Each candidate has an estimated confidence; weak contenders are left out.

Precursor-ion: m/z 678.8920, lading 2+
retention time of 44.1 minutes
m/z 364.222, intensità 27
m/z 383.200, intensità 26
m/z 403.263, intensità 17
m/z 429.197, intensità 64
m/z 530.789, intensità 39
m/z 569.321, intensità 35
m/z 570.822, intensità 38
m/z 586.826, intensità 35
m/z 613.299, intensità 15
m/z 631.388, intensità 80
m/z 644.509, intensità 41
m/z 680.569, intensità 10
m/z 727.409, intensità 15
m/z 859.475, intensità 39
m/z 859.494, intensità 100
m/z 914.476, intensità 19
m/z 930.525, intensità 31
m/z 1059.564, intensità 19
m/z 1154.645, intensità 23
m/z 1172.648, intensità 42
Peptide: ALIEADIEVQKK
Certainty: near certain, 99%
PTMs: none
Monoisotopic mass: 1355.7660 Da
Explained intensity: 61%
Cleavages seen: 6 of 11
Observed mass: 1355.769 Da
Fragment matches: 403.263 [y3 +QKK], 631.388 [y5 +EV], 859.494 [y7 +DI], 930.525 [y8 +A], 1059.564 [y9 +E], 1172.648 [y10 +I], 586.826 [y10²⁺], 364.222 [y6-NH3²⁺], 1154.645 [y10-H2O], 429.197 [IEAD internal]

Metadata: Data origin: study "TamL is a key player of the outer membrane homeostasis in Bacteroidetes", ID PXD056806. The sample was taken from Flavobacterium johnsoniae. Protease for the digest: trypsin. Source instrument: timsTOF Pro.